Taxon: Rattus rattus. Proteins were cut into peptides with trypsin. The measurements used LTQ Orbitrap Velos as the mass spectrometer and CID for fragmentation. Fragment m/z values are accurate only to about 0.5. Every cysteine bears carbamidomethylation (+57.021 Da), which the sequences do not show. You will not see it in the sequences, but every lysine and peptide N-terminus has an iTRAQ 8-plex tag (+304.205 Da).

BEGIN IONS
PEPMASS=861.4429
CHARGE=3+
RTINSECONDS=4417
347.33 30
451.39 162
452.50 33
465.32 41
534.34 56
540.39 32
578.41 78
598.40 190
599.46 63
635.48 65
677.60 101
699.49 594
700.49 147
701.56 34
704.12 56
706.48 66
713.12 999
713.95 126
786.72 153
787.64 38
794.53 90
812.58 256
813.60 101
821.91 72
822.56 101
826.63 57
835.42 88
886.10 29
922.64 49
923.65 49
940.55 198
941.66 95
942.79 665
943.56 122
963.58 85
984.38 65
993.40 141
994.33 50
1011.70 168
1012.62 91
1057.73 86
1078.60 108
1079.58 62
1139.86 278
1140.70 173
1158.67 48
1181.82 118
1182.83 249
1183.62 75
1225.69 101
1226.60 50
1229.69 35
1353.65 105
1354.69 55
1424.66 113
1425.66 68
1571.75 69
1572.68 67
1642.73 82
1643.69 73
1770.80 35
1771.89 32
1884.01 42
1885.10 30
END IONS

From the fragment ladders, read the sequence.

The precursor m/z of 861.4429 at charge 3+ translates to a neutral mass of 2581.307 Da.

y series | from C-terminus | start H2O + H+ (19.018):
y1 451.39: +432.37 = K(+304.21)
y2 598.40: +147.01 = tentatively F, or M(+15.99)
y3 699.49: +101.09 = T
y4 812.58: +113.09 = L/I
y5 940.55: +127.97 = Q
y6 1011.70: +71.15 = A
y7 1158.67: +146.97 = F
y8 1229.69: +71.02 = A
What is left from the last y ion to MH+: 1352.62 = a gap (residues unknown)

The b-ion series, read from the N-terminus, with a start of 1.007 (one proton):
b1 465.32: +464.31 = C(+57.02) with the terminal +304.21
b2 578.41: +113.09 = L/I
b3 706.48: +128.07 = Q
b4 835.42: +128.94 = E
b5 963.58: +128.16 = Q
b6 1078.60: +115.02 = D
b7 1225.69: +147.09 = F
b8 1353.65: +127.96 = Q
b9 1424.66: +71.01 = A
b10 1571.75: +147.09 = F
b11 1642.73: +70.98 = A
b12 1770.80: +128.07 = Q
b13 1884.01: +113.21 = L/I
How far from the last b ion to MH+ minus water? 680.29 = a gap (residues unknown)

Reading, N- to C-terminus: CLQEQDFQAFAQLT[147.01]K (unresolved stretches are given as masses). Mass does not tell L from I, so L stands for either.

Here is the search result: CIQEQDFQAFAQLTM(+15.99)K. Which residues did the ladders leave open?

- M(+15.99): calculated 147.035, observed 147.01
Peptide mass: 2581.313 Da (calculated).

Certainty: near certain, 99%
Peak assignments:
| m/z | ion |
|---|---|
| 451.39 | y1 |
| 452.50 | y1 isotope |
| 465.32 | b1 |
| 578.41 | b2 |
| 598.40 | y2 |
| 599.46 | y2 isotope |
| 677.60 | b8++ |
| 699.49 | y3 |
| 700.49 | y3 isotope |
| 704.12 | b9-H2O++ |
| 706.48 | b3 |
| 713.12 | b9++ |
| 786.72 | b10++ |
| 794.53 | y4-H2O |
| 812.58 | y4 |
| 813.60 | y4 isotope |
| 821.91 | b11++ |
| 835.42 | b4 |
| 886.10 | b12++ |
| 922.64 | y5-H2O |
| 923.65 | y5-NH3 |
| 940.55 | y5 |
| 941.66 | y5 isotope |
| 942.79 | b13++ |
| 963.58 | b5 |
| 993.40 | b14++ |
| 1011.70 | y6 |
| 1012.62 | y6 isotope |
| 1057.73 | b15-H2O++ |
| 1078.60 | b6 |
| 1079.58 | b6 isotope |
| 1158.67 | y7 |
| 1225.69 | b7 |
| 1226.60 | b7 isotope |
| 1229.69 | y8 |
| 1353.65 | b8 |
| 1354.69 | b8 isotope |
| 1424.66 | b9 |
| 1425.66 | b9 isotope |
| 1571.75 | b10 |
| 1572.68 | b10 isotope |
| 1642.73 | b11 |
| 1643.69 | b11 isotope |
| 1770.80 | b12 |
| 1771.89 | b12 isotope |
| 1884.01 | b13 |
| 1885.10 | b13 isotope |